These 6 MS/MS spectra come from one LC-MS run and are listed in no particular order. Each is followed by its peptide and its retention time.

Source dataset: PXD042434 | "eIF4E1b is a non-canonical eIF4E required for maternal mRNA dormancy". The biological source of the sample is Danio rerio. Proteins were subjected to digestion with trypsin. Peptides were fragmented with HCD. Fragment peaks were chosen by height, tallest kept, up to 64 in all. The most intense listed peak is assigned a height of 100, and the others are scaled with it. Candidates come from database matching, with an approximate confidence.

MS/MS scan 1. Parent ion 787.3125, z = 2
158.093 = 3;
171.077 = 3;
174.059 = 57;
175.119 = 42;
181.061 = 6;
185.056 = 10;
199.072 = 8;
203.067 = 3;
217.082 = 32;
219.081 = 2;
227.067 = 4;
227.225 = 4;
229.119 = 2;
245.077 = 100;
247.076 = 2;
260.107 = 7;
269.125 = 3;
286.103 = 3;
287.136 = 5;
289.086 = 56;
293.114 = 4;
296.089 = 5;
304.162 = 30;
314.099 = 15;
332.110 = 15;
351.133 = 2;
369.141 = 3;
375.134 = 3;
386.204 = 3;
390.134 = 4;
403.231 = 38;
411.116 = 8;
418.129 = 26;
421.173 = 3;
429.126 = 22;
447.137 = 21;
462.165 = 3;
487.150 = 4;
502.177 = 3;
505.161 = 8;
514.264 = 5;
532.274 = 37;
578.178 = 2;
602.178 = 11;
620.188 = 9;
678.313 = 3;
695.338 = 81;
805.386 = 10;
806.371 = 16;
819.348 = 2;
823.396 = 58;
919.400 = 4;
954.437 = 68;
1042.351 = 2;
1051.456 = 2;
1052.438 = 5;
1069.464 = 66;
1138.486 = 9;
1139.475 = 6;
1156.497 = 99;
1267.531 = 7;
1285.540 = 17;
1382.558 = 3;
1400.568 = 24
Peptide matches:
* (ac)-MDESDMQYEVER (prob. 0.99)
Ions assigned:
- 158.09: y1-NH3
- 174.06: b1
- 175.12: y1
- 185.06: SD-H2O internal
- 199.07: ES-H2O internal
- 203.07: SD internal
- 217.08: ES internal
- 219.08: DM-CO internal
- 227.07: DE-H2O internal
- 229.12: EV internal
- 245.08: DE internal
- 247.08: DM internal
- 260.11: MQ internal
- 287.14: y2-NH3
- 289.09: b2
- 293.11: YE internal
- 304.16: y2
- 314.10: DES-H2O internal
- 332.11: DES internal
- 375.13: DMQ internal
- 386.20: y3-NH3
- 390.13: a3
- 403.23: y3
- 418.13: b3
- 421.17: QYE internal
- 447.14: DESD internal
- 462.17: SDMQ internal
- 487.15: b4-H2O
- 505.16: b4
- 514.26: y4-H2O
- 532.27: y4
- 602.18: b5-H2O
- 620.19: b5
- 678.31: y5-NH3
- 695.34: y5
- 805.39: y6-H2O
- 806.37: y6-NH3
- 823.40: y6
- 954.44: y7
- 1042.35: b8
- 1051.46: y8-H2O
- 1052.44: y8-NH3
- 1069.46: y8
- 1138.49: y9-H2O
- 1139.48: y9-NH3
- 1156.50: y9
- 1267.53: y10-H2O
- 1285.54: y10
- 1382.56: y11-H2O
- 1400.57: y11
tR = 84.9 min

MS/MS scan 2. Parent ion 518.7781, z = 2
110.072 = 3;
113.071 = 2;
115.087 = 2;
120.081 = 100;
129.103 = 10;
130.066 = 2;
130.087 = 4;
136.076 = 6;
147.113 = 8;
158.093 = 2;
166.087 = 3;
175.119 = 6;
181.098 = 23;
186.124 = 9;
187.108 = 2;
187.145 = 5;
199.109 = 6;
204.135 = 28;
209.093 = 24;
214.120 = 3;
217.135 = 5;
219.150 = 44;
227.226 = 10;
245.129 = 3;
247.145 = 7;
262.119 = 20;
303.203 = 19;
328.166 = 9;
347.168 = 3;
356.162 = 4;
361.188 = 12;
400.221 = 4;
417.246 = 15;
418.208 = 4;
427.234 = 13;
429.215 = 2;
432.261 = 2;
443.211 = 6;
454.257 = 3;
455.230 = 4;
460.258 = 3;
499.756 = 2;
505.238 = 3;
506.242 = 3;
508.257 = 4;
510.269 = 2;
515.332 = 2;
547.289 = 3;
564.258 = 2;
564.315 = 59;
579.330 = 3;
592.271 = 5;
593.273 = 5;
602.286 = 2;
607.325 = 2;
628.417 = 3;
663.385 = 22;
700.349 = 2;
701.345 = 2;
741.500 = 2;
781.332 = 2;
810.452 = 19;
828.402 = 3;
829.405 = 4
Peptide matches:
* EPFVFNVGK (prob. 0.99)
Ions assigned:
- 120.08: F immonium
- 129.10: y1-H2O
- 130.09: y1-NH3
- 147.11: y1
- 186.12: y2-H2O
- 187.11: y2-NH3
- 199.11: a2
- 204.14: y2
- 209.09: b2-H2O
- 214.12: NV internal
- 217.14: PF-CO internal
- 219.15: FV-CO internal
- 245.13: PF internal
- 247.15: FV internal
- 262.12: FN internal
- 303.20: y3
- 356.16: b3-H2O
- 361.19: VFN internal
- 400.22: y4-NH3
- 417.25: y4
- 418.21: FNVG internal
- 454.26: y8++
- 455.23: b4-H2O
- 460.26: VFNV internal
- 508.26: FVFN internal
- 510.27: parent-NH3++
- 547.29: y5-NH3
- 564.32: y5
- 663.39: y6
- 810.45: y7
tR = 74.8 min

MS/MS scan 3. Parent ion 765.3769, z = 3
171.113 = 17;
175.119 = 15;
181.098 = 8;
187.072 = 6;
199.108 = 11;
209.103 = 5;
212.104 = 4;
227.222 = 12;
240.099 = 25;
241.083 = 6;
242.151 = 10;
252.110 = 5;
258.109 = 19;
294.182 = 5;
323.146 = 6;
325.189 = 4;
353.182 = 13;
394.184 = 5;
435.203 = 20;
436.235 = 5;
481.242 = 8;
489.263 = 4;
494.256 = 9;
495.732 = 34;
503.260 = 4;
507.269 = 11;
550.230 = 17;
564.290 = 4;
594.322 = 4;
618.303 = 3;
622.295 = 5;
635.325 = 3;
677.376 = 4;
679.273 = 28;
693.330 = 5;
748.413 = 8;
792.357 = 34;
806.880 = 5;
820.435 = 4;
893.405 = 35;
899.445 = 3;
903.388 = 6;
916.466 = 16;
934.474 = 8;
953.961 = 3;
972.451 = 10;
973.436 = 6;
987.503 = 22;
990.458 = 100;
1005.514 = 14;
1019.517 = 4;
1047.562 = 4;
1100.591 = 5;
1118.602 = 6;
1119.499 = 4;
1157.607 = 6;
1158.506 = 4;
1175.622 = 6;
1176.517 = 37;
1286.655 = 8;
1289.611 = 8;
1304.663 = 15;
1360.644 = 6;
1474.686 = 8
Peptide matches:
* EQLQLAHNALGEPTLEDMER (prob. 0.99)
Ions assigned:
- 171.11: LG internal
- 175.12: y1
- 181.10: PT-H2O internal
- 187.07: GE internal
- 199.11: PT internal
- 209.10: AH internal
- 240.10: b2-H2O
- 241.08: b2-NH3
- 242.15: QL internal
- 252.11: HN internal
- 258.11: b2
- 323.15: AHN internal
- 353.18: b3-H2O
- 394.18: AHNA internal
- 435.20: y3
- 481.24: b4-H2O
- 494.26: b9-H2O++
- 495.73: y8++
- 503.26: b9++
- 550.23: y4
- 594.32: b5-H2O
- 679.27: y5
- 792.36: y6
- 820.44: b7
- 893.41: y7
- 916.47: b8-H2O
- 934.47: b8
- 953.96: y17-NH3++
- 972.45: y8-H2O
- 973.44: y8-NH3
- 987.50: b9-H2O
- 990.46: y8
- 1005.51: b9
- 1100.59: b10-H2O
- 1118.60: b10
- 1119.50: y9
- 1157.61: b11-H2O
- 1158.51: y10-H2O
- 1175.62: b11
- 1176.52: y10
- 1286.66: b12-H2O
- 1289.61: y11
- 1304.66: b12
- 1360.64: y12
- 1474.69: y13
tR = 79.0 min

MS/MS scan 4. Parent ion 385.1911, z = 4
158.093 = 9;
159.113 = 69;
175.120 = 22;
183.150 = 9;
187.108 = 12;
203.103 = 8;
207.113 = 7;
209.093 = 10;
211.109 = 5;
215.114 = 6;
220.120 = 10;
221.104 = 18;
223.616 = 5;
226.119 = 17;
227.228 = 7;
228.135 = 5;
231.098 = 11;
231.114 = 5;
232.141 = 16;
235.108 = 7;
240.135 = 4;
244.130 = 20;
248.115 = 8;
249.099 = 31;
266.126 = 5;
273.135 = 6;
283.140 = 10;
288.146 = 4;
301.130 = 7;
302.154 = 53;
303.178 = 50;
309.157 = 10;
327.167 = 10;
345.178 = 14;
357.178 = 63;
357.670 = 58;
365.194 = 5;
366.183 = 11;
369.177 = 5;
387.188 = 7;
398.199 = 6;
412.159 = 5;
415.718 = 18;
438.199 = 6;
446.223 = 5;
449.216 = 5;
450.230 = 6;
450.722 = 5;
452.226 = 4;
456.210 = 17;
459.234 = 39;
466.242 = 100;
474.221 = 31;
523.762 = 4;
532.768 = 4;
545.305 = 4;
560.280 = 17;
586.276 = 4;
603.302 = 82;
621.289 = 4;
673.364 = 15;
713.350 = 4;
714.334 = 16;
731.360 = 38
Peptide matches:
* DKTEFSVQHYAGR (prob. 0.99)
Ions assigned:
- 158.09: y1-NH3
- 159.11: SV-CO internal
- 175.12: y1
- 187.11: SV internal
- 203.10: TE-CO internal
- 207.11: FS-CO internal
- 215.11: y2-NH3
- 226.12: b2-H2O
- 228.14: VQ internal
- 231.10: TE internal
- 232.14: y2
- 235.11: FS internal
- 244.13: b2
- 266.13: QH internal
- 273.14: HY-CO internal
- 301.13: HY internal
- 302.15: y5++
- 303.18: y3
- 327.17: b3-H2O
- 345.18: b3
- 357.67: y6-NH3++
- 365.19: VQH internal
- 366.18: y6++
- 415.72: y7++
- 446.22: a4
- 449.22: y4-NH3
- 450.23: y8-H2O++
- 450.72: y8-NH3++
- 452.23: SVQH internal
- 456.21: b4-H2O
- 459.23: y8++
- 466.24: y4
- 474.22: b4
- 523.76: y9-H2O++
- 532.77: y9++
- 586.28: y5-NH3
- 603.30: y5
- 621.29: b5
- 714.33: y6-NH3
- 731.36: y6
tR = 38.5 min

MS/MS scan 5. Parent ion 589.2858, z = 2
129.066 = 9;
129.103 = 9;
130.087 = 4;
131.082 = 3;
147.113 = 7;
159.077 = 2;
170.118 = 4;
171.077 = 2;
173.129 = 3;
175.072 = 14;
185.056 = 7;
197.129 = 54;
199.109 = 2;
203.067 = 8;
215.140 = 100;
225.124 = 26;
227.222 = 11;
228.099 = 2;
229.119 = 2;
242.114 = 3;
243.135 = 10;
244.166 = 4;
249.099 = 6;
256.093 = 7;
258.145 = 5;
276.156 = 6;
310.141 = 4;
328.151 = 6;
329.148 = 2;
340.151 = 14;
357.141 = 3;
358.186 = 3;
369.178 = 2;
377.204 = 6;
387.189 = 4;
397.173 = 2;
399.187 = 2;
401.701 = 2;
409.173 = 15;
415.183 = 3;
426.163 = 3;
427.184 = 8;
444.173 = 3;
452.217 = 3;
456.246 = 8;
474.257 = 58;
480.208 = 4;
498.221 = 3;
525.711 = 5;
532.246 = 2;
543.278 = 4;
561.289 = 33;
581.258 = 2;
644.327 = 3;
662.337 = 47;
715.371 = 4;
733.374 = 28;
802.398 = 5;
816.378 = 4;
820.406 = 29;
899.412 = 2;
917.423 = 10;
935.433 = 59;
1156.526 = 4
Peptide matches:
* EIDSATSPTEK (prob. 0.99)
Ions assigned:
- 129.10: y1-H2O
- 130.09: y1-NH3
- 131.08: SA-CO internal
- 147.11: y1
- 159.08: SA internal
- 175.07: DS-CO internal
- 185.06: DS-H2O internal
- 199.11: PT internal
- 203.07: DS internal
- 215.14: a2
- 225.12: b2-H2O
- 229.12: ID internal
- 243.14: b2
- 258.15: y2-H2O
- 276.16: y2
- 310.14: PTE-H2O internal
- 328.15: PTE internal
- 340.15: b3-H2O
- 358.19: y7-H2O++
- 377.20: y3
- 387.19: IDSA internal
- 401.70: y8-H2O++
- 415.18: SPTE internal
- 427.18: b4-H2O
- 456.25: y4-H2O
- 474.26: y4
- 498.22: b5-H2O
- 543.28: y5-H2O
- 561.29: y5
- 644.33: y6-H2O
- 662.34: y6
- 733.37: y7
- 802.40: y8-H2O
- 820.41: y8
- 917.42: y9-H2O
- 935.43: y9
tR = 21.2 min

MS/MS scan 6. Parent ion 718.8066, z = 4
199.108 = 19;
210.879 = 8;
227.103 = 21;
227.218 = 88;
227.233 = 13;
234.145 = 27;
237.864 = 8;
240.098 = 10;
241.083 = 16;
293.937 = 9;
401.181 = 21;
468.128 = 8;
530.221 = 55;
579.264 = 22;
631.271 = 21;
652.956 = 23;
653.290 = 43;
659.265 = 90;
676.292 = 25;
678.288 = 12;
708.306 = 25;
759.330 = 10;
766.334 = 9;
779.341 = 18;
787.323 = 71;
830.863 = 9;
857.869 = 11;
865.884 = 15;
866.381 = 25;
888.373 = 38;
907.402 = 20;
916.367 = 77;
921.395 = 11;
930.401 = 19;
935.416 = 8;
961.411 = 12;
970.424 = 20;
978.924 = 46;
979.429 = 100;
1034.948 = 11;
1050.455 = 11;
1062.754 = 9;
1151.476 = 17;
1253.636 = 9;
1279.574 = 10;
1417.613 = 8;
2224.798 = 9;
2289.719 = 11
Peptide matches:
* REDEEQEPEAENHKEDGAAESEESK (prob. 0.99)
Ions assigned:
- 199.11: EP-CO internal
- 227.10: EP internal
- 234.15: y2
- 401.18: b3
- 530.22: b4
- 579.26: y5
- 631.27: a5
- 652.96: y18+++
- 653.29: y18+++ M+1
- 659.27: b5
- 678.29: PEAENH internal
- 708.31: y6
- 759.33: a6
- 779.34: y7
- 787.32: b6
- 865.88: y16++
- 866.38: y16++ M+1
- 888.37: a7
- 907.40: y9
- 916.37: b7
- 921.40: y17-H2O++
- 930.40: y17++
- 978.92: y18++
- 979.43: y18++ M+1
- 1151.48: y11
- 1279.57: y12
tR = 19.4 min